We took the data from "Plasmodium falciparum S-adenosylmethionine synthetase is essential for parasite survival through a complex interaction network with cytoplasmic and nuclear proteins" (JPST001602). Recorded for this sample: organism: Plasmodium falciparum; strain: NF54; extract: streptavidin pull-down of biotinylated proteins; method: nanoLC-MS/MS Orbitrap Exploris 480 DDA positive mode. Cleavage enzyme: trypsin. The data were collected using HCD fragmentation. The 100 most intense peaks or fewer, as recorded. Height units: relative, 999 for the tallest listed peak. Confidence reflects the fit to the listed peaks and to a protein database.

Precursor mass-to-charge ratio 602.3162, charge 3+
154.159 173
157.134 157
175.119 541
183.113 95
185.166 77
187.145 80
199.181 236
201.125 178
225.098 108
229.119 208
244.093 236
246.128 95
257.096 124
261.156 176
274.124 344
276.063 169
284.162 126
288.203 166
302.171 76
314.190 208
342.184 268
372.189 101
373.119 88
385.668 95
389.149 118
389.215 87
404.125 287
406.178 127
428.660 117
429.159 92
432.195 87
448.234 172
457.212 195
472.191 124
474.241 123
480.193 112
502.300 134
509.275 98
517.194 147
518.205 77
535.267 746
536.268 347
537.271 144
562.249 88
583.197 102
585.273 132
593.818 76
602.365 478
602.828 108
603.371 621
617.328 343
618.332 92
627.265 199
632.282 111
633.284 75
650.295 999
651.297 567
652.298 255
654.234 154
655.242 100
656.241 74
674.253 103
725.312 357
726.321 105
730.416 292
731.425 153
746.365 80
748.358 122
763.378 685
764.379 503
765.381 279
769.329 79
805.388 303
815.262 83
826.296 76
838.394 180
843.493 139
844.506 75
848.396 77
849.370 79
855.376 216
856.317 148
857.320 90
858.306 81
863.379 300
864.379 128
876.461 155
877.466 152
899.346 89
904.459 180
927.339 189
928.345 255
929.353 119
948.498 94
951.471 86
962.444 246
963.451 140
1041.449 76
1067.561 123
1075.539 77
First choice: IKDEDFDVLIDIQNK
Match confidence: 90%
Modifications: none
Elemental formula: C80H129N19O28
Error: +0.7 ppm
Share of listed intensity explained: 14%
Cleavages seen: 8 of 14
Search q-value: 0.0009
Observed mass: 1803.927 Da
Order not shown by the fragments: I1-F6, N14-K15
Marked peaks:
ion	m/z
y2+	261.156
y3-NH3+	372.189
y3+	389.215
b7++	432.195
y4+	502.300
y5+	617.328
y5+ isotope	618.332
y6+	730.416
y6+ isotope	731.425
b6+	748.358
y7+	843.493
b7+	863.379
b7+ isotope	864.379
b8+	962.444
b8+ isotope	963.451
b9+	1075.539
Likely also present: NHNNFIDILYEEER (3+), giving y1+ 175.119, b4+ 480.193, y4+ 562.249, b5+ 627.265, y5+ 725.312, y6+ 838.394, b7+ 855.376